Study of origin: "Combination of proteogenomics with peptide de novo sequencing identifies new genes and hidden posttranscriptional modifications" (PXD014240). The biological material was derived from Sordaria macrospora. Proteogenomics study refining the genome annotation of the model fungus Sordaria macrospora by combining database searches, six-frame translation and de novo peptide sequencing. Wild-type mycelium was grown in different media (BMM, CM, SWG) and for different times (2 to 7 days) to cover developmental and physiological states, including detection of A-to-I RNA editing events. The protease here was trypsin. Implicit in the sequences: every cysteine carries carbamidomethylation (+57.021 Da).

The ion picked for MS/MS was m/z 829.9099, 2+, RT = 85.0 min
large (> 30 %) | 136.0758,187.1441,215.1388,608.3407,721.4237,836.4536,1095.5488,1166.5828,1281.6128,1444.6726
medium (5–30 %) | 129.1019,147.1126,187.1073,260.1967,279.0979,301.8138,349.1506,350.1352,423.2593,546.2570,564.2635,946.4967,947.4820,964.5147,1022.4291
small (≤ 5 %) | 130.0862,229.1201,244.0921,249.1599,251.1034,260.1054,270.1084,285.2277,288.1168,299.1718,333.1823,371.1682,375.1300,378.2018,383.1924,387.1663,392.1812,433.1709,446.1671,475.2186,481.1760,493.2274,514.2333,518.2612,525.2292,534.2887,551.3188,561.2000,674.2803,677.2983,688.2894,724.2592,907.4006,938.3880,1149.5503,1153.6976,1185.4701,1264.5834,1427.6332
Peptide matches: {"TLYDAMQDIGQYLK": 0.99}
PTMs: none
Intensity explained: 89%
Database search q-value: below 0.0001
From protein: TUG ubiquitin-like domain-containing protein (SMACR_04581, A0A8S9A758)
Protein positions: 183-196
Neutral mass: 1657.805 Da
Marked peaks: 129.10 = y1-H2O, 130.09 = y1-NH3, 136.08 = imm Y, 147.11 = y1, 187.14 = a2, 215.14 = b2, 229.12 = internal-DI, 244.09 = internal-QD, 251.10 = internal-YD-CO, 260.11 = internal-MQ, 260.20 = y2, 279.10 = internal-YD, 299.17 = internal-IGQ, 349.15 = internal-GQY, 350.14 = internal-YDA, 375.13 = internal-MQD, 378.20 = b3, 392.18 = internal-LYD, 423.26 = y3, 446.17 = internal-DAMQ, 475.22 = b4-H2O, 481.18 = internal-YDAM, 493.23 = b4, 534.29 = y4-NH3, 546.26 = b5-H2O, 551.32 = y4, 564.26 = b5, 608.34 = y5, 677.30 = b6-H2O, 721.42 = y6, 836.45 = y7, 938.39 = b8, 946.50 = y8-H2O, 947.48 = y8-NH3, 964.51 = y8, 1095.55 = y9, 1149.55 = y10-NH3, 1166.58 = y10, 1264.58 = y11-NH3, 1281.61 = y11, 1444.67 = y12